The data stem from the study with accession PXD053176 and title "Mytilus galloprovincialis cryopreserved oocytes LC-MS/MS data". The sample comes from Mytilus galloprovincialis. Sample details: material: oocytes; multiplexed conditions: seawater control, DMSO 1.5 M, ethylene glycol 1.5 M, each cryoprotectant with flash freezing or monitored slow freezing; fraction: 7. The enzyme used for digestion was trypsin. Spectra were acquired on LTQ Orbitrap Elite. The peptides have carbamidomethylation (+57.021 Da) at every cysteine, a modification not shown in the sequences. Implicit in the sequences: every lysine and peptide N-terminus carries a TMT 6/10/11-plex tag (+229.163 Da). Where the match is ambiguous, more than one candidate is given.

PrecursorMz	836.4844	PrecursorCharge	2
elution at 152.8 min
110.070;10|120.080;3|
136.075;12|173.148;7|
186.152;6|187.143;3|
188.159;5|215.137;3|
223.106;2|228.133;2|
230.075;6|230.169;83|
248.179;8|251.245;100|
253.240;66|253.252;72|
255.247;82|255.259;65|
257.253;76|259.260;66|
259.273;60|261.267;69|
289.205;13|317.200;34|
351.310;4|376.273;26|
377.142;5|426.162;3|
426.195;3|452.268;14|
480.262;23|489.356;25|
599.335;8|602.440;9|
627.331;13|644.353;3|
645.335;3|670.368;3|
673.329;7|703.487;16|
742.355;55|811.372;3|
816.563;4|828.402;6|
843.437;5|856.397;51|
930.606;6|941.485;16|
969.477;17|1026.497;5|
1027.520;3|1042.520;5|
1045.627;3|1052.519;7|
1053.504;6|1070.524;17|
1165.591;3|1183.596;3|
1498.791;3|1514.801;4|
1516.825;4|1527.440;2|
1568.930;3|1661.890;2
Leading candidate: SYFDNITILK 99%
Elemental formula: C73[13C]8H128N14[15N]2O21
Precursor mass error: -6.4 ppm
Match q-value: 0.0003
Protein match: Actin-modulator (MGAL_10B002664, A0A8B6D0L8)
Protein positions: 140-149
Peak annotations: 120.080 = immonium F, 136.075 = immonium Y, 230.169 = intact tag, 289.205 = a1, 317.200 = b1, 376.273 = y1, 377.142 = internal FDN, 426.162 = internal YFD, 452.268 = a2, 480.262 = b2, 489.356 = y2, 599.335 = a3, 602.440 = y3, 627.331 = b3, 703.487 = y4, 742.355 = b4, 816.563 = y5, 828.402 = a5, 856.397 = b5, 930.606 = y6, 941.485 = a6, 969.477 = b6, 1045.627 = y7, 1052.519 = b7-H2O, 1053.504 = b7-NH3, 1070.524 = b7, 1165.591 = b8-H2O